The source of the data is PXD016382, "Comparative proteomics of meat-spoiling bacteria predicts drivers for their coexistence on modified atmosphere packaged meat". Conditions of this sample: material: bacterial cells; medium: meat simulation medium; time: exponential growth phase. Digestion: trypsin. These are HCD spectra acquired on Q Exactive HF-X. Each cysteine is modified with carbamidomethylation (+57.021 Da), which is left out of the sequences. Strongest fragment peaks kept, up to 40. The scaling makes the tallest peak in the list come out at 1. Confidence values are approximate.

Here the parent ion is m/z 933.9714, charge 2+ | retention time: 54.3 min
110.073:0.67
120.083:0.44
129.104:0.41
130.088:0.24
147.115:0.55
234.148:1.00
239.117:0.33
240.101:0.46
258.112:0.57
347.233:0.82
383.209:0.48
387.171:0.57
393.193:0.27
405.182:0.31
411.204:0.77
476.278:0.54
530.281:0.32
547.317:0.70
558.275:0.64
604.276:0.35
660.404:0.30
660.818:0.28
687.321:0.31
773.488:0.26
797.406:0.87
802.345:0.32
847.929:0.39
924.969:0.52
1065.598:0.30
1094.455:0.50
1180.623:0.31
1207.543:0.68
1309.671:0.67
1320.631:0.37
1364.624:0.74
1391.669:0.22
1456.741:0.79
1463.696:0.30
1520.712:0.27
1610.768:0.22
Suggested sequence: ATTHFEDYELLAELSK - 99%
Modified residues: none
Formula: C84H127N19O29
Precursor mass error: +12.6 ppm
Intensity explained: 83%
Bonds covered: 13 of 15
Organism: Carnobacterium divergens
Measured neutral mass: 1865.928 Da
Stretches of unproven order: A1-T2, Y8-E9
Peak assignments: 110.073 (immonium H), 120.083 (immonium F), 129.104 (y(1)-H2O), 130.088 (y(1)-NH3), 147.115 (y(1)), 234.148 (y(2)), 239.117 (TH internal), 347.233 (y(3)), 383.209 (a(4)), 393.193 (b(4)-H2O), 411.204 (b(4)), 476.278 (y(4)), 530.281 (a(5)), 547.317 (y(5)), 558.275 (b(5)), 604.276 (b(10) 2+), 660.404 (y(6)), 660.818 (b(11) 2+), 687.321 (b(6)), 773.488 (y(7)), 797.406 (y(13) 2+), 802.345 (b(7)), 847.929 (y(14) 2+), 924.969 (precursor-H2O 2+), 1065.598 (y(9)), 1094.455 (b(9)), 1180.623 (y(10)), 1207.543 (b(10)), 1309.671 (y(11)), 1320.631 (b(11)), 1391.669 (b(12)), 1456.741 (y(12)), 1520.712 (b(13))